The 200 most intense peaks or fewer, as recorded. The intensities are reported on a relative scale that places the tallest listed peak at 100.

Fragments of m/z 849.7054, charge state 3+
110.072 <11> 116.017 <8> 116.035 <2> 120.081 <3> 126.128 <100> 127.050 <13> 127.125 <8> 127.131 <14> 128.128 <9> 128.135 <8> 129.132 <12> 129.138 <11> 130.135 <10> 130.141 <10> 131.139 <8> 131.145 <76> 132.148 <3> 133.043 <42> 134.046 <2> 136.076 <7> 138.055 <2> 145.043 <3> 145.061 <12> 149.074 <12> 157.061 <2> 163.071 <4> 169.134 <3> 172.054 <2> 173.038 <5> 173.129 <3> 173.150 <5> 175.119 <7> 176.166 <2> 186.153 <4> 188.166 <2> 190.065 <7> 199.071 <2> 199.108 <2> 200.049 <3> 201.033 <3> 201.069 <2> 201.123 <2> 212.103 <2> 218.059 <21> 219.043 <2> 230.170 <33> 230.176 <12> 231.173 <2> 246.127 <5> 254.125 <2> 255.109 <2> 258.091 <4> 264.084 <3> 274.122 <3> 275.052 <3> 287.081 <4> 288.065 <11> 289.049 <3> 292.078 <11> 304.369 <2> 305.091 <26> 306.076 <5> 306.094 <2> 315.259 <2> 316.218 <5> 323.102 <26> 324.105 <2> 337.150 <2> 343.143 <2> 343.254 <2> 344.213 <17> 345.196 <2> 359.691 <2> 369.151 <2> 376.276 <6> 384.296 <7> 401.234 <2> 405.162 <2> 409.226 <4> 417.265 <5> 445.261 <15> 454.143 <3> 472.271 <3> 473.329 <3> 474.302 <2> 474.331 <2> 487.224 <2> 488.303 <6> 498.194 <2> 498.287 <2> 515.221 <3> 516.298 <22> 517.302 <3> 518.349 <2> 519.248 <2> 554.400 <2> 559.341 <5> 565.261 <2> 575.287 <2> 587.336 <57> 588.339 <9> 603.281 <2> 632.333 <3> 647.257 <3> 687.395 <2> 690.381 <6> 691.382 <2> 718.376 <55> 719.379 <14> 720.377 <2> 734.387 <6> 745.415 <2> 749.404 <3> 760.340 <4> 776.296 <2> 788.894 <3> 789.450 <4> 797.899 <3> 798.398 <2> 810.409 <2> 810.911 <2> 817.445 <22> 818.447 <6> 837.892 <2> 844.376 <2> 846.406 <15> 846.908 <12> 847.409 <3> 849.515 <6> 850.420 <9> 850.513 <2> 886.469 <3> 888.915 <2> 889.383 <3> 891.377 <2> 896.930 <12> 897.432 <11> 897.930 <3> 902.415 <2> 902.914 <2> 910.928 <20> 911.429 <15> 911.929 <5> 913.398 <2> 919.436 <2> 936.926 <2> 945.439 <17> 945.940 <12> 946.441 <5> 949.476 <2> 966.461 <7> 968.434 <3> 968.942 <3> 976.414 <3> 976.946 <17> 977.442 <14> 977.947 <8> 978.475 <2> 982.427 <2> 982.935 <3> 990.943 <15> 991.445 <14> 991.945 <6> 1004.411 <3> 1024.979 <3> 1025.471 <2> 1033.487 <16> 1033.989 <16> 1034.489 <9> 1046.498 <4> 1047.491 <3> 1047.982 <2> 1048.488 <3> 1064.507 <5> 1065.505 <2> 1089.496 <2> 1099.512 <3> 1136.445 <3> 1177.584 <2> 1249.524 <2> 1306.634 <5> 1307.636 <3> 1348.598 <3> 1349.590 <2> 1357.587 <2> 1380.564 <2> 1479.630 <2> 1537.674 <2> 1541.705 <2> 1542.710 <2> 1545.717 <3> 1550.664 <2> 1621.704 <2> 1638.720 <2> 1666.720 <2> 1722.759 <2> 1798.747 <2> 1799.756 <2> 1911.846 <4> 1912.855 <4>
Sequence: (+229.16)-NTAAMVC(+57.02)SLENRDEC(+57.02)LMC(+57.02)GS 99%
Modifications: a TMT 6/10/11-plex tag on the N-terminus, carbamidomethylation on C7, carbamidomethylation on C15 and carbamidomethylation on C18
Chemical formula: C96[13C]4H168N29[15N]O37S5
Precursor error: +1.9 ppm
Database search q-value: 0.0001
Taxon: Homo sapiens
Peak annotations:
- 163.071: y2
- 323.102: y3
- 454.143: y4
- 344.213: b1
- 445.261: b2
- 516.298: b3
- 587.336: b4
- 718.376: b5
- 817.445: b6
- 1064.507: b8
- 1177.584: b9
- 1306.634: b10
- 788.894: b12^2
- 846.406: b13^2
- 910.928: b14^2
- 990.943: b15^2
- 145.061: y2-18
- 305.091: y3-18
- 498.287: b3-18
- 1046.498: b8-18
- 837.892: b13-17^2
- 902.415: b14-17^2
- 982.427: b15-17^2
- 316.218: a1
- 417.265: a2
- 488.303: a3
- 559.341: a4
- 690.381: a5
- 789.450: a6
- 173.129: int SL-28
- 190.065: int C(+57.02)G-28
- 201.123: int SL
- 218.059: int C(+57.02)G
- 246.127: int C(+57.02)L-28
- 264.084: int MC(+57.02)-28
- 274.122: int C(+57.02)L
- 292.078: int MC(+57.02)
- 405.162: int C(+57.02)LM
- 515.221: int ENRD
- 133.043: imm(C(cam))
- 230.170: tag ion
- 126.128: reporter
- 127.125: reporter
- 127.131: reporter
- 128.128: reporter
- 128.135: reporter
- 129.132: reporter
- 129.138: reporter
- 130.135: reporter
- 130.141: reporter
- 131.139: reporter
- 131.145: reporter
- 132.148: reporter isotope
- 134.046: imm(C(cam)) isotope
- 231.173: tag ion isotope
- 306.094: y3-18 isotope
- 324.105: y3 isotope
- 517.302: b3 isotope
- 588.339: b4 isotope
- 691.382: a5 isotope
- 719.379: b5 isotope
- 720.377: b5 2nd isotope
- 818.447: b6 isotope
- 846.908: b13^2 isotope
- 847.409: b13^2 2nd isotope
- 902.914: b14-17^2 isotope
- 911.429: b14^2 isotope
- 911.929: b14^2 2nd isotope
- 982.935: b15-17^2 isotope
- 991.445: b15^2 isotope
- 991.945: b15^2 2nd isotope
- 1065.505: b8 isotope
- 1307.636: b10 isotope

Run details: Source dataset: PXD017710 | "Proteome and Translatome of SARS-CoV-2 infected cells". Source organism: Homo sapiens. Sample details: run type: fraction series; material: cells; fraction: 3. Proteins were digested with trypsin. Fragment spectra were generated by HCD and measured on Q Exactive HF.